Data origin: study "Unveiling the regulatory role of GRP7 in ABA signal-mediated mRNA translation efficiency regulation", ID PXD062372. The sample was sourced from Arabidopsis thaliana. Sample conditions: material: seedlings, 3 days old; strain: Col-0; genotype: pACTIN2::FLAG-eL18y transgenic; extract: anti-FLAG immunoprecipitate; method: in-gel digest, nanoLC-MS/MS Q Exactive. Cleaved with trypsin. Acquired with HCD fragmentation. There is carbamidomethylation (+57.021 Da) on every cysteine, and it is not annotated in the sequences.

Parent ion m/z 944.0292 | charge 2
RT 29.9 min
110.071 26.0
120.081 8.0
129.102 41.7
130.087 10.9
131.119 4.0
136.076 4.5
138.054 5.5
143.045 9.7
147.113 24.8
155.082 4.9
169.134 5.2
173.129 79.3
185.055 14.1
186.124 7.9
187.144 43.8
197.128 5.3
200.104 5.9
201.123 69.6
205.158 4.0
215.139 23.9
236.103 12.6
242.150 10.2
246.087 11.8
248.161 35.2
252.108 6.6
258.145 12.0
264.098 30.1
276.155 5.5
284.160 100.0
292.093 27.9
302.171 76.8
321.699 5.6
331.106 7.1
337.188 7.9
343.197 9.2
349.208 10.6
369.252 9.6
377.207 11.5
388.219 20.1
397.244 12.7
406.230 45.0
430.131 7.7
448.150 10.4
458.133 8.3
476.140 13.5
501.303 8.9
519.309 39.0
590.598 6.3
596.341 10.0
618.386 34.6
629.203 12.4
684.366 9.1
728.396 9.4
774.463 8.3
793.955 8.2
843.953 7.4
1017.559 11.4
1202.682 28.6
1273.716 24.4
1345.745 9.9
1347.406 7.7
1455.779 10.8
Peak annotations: 147.113 y1 +K | 248.161 y2 +T | 349.208 y3 +T | 406.230 y4 +G | 618.386 y6 +VL | 1017.559 y10 | 1202.682 y12 +GK | 1273.716 y13 +A | 201.123 b2 +TV | 302.171 b3 +T | 129.102 y1-H2O | 130.087 y1-NH3 | 388.219 y4-H2O | 501.303 y5-H2O | 1455.779 y15-NH3 | 728.396 y15-NH3++ | 284.160 b3-H2O | 397.244 b4-H2O | 596.341 b6-H2O | 173.129 a2 | 186.124 GK internal | 187.144 TI-CO internal | 197.128 TI-H2O internal | 200.104 QA internal | 215.139 TI internal | 242.150 IQ internal | 343.197 TIQ internal | 369.252 GVVL internal
Candidates, best first:
#1 TVTIQAAGKDQGVVLGTTK: 99%
Calculated mass: 1886.0473 Da
Error: -1.8 ppm
Bond coverage: 10 of 18
From protein: Large ribosomal subunit protein eL28y (RPL28C, Q9M0E2)
Organism: Arabidopsis thaliana
Precursor neutral mass: 1886.044 Da